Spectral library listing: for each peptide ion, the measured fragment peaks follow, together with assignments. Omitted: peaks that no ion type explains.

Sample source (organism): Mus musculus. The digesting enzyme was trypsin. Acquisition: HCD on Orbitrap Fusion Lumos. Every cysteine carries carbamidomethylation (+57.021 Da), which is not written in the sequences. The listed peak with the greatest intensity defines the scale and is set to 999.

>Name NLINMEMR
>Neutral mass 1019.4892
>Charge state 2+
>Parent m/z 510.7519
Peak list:
'175.118','179' (y(1))
'200.139','999' (a(2))
'228.133','386' (b(2))
'289.133','44' (y(2)-NH3)
'306.159','195' (y(2))
'341.219','109' (b(3))
'435.202','68' (y(3))
'566.243','146' (y(4))
'663.259','127' (y(5)-NH3)
'680.286','836' (y(5))
'776.341','39' (y(6)-NH3)
'793.370','982' (y(6))
Certainty: firm, 99%

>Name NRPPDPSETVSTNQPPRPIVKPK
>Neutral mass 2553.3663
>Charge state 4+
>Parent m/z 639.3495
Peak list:
'129.101','119' (y(1)-H2O)
'147.112','49' (y(1))
'213.085','46' (internal PD)
'226.154','105' (y(2)-H2O)
'244.165','423' (y(2))
'254.124','67' (b(2)-NH3)
'271.150','113' (b(2))
'310.138','51' (internal PPD)
'372.260','50' (y(3))
'382.688','72' (b(7)²⁺)
'397.171','88' (internal PDPS)
'438.205','62' (b(8)-H2O²⁺)
'447.210','60' (b(8)²⁺)
'488.729','150' (b(9)-H2O²⁺)
'497.733','97' (b(9)²⁺)
'516.340','135' (y(9)²⁺)
'538.262','83' (b(10)-H2O²⁺)
'580.284','640' (b(5))
'637.392','129' (y(11)²⁺)
'687.916','218' (y(12)²⁺)
'722.426','73' (y(13)-H2O²⁺)
'722.923','108' (y(13)-NH3²⁺)
'731.431','999' (y(13)²⁺)
'746.358','60' (b(7)-H2O)
'764.371','133' (b(7))
'780.965','235' (y(14)²⁺)
'831.488','198' (y(15)²⁺)
'893.412','174' (b(8))
'896.014','64' (y(16)²⁺)
'976.449','165' (b(9)-H2O)
'977.429','381' (b(9)-NH3)
'994.463','107' (b(9))
'1031.670','130' (y(9))
'1076.492','147' (b(10)-NH3)
'1163.528','109' (b(11)-NH3)
Certainty: firm, 99%

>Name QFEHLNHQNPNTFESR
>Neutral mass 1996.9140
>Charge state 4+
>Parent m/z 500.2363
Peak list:
'120.080','398' (F immonium)
'158.092','103' (y(1)-NH3)
'175.118','457' (y(1))
'212.102','159' (internal NP)
'245.124','82' (y(2)-NH3)
'262.150','799' (y(2))
'313.150','89' (internal PNT)
'373.183','262' (y(3)-H2O)
'391.193','999' (y(3))
'416.703','82' (y(7)-H2O²⁺)
'417.196','167' (y(7)-NH3²⁺)
'445.208','122' (b(7)-NH3²⁺)
'453.718','159' (b(7)²⁺)
'508.738','102' (b(8)-H2O²⁺)
'509.234','231' (b(8)-NH3²⁺)
'525.211','138' (b(4)-NH3)
'538.263','647' (y(4))
'565.760','365' (b(9)-H2O²⁺)
'566.255','735' (b(9)-NH3²⁺)
'574.767','153' (b(9)²⁺)
'614.784','116' (b(10)-NH3²⁺)
'639.311','441' (y(5))
'671.803','188' (b(11)-NH3²⁺)
'736.332','110' (y(6)-NH3)
'752.340','96' (b(6)-NH3)
'753.355','120' (y(6))
'832.398','85' (y(7)-H2O)
'833.387','121' (y(7)-NH3)
'889.400','111' (b(7)-NH3)
Certainty: firm, 99%